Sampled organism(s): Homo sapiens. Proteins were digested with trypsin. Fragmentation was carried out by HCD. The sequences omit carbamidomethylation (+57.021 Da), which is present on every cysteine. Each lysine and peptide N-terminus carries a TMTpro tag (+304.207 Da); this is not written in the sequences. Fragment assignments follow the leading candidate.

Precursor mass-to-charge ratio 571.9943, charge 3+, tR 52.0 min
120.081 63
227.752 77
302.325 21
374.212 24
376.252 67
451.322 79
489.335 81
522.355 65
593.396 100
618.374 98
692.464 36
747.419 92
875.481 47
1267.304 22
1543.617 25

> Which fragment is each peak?
b1: 376.252
y1: 451.322
b2: 489.335
y2: 522.355
y3: 593.396
b3: 618.374
y4: 692.464
b4: 747.419
b5: 875.481

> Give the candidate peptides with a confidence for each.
{"AIEEQM(ox)VAAK": "99%"}

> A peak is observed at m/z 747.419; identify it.
Ion: b4. m/z: 747.419. Corresponds to the first 4 residues (AIEE), charge 1+.